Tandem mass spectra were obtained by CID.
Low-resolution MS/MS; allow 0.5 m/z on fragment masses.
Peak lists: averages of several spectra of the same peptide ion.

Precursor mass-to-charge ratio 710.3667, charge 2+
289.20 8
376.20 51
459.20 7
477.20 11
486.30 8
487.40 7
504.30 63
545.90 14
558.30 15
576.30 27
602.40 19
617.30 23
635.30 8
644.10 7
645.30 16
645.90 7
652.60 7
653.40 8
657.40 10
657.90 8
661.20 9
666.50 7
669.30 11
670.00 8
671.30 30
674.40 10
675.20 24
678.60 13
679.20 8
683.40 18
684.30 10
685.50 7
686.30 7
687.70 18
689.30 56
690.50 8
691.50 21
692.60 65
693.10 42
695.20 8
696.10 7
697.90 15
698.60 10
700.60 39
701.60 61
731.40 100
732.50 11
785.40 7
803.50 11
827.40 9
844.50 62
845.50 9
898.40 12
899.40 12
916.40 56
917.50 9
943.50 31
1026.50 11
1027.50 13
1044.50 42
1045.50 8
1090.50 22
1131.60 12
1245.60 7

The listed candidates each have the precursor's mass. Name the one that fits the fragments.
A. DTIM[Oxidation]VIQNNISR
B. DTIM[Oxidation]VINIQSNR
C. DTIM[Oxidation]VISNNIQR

B, that is, DTIM[Oxidation]VINIQSNR. Matches (b and y ions) = 12 for A, 19 for B and 12 for C.

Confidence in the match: almost certain
Fragment matches:
289.20	y2
376.20	y3
459.20	b4-18
477.20	b4
486.30	y4-18
504.30	y4
545.90	y9^2
558.30	b5-18
576.30	b5
602.40	y10^2
617.30	y5
671.30	b6-18
689.30	b6
701.60	parent-18^2
731.40	y6
732.50	y6 13C
785.40	b7-18
803.50	b7
827.40	y7-17
844.50	y7
845.50	y7 13C
898.40	b8-18
899.40	b8-17
916.40	b8
917.50	b8 13C
943.50	y8
1026.50	b9-18
1027.50	b9-17
1044.50	b9
1045.50	b9 13C
1090.50	y9
1131.60	b10
1245.60	b11